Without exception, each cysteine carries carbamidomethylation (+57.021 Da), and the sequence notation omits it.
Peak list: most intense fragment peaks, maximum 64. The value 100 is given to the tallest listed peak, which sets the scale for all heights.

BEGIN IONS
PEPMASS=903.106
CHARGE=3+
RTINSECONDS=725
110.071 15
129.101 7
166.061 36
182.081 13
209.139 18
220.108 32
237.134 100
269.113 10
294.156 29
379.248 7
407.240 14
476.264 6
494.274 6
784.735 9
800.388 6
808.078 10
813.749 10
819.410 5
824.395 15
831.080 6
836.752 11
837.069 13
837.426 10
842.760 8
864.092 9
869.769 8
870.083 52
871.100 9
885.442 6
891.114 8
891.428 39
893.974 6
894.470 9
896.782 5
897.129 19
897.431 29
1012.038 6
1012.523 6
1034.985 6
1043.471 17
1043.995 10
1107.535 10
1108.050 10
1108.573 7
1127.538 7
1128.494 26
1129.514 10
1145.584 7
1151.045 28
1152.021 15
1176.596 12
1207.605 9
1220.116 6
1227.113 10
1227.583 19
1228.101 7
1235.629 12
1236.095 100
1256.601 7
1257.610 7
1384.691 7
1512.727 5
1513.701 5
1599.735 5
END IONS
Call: VHGLSKEQASASGAQKGRTQ(+0.98)GGSQSSY - 65%; VHGLSKEQASASGAQKGRTQGGSQ(+0.98)SSY - 25%
The fragments leave the site open.
Peak annotations for the first candidate: 1236.095 (y25++), 237.134 (b2), 870.083 (y26+++), 897.431 (precursor-NH3+++), 294.156 (b3), 1151.045 (y23++), 1128.494 (y11), 1227.583 (y25-NH3++), 209.139 (a2), 1043.471 (y21++), 110.071 (immonium H), 824.395 (y25+++), 407.240 (b4), 182.081 (y1), 1176.596 (b24++), 1107.535 (y22++), 269.113 (y2), 379.248 (a4), 1108.573 (b11), 1257.610 (y12 isotope), 1256.601 (y12), 476.264 (b5-H2O), 1220.116 (b25++), 494.274 (b5), 1012.038 (b20++), 1512.727 (y15), 1599.735 (y16)

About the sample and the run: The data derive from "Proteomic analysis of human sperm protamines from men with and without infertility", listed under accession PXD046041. Origin (species): Homo sapiens. Conditions of this sample: material: sperm; extract: acid-extracted protamines, gel bands of protamine 1 and 2. Digestion: chymotrypsin. MS instrument: Orbitrap Fusion Lumos.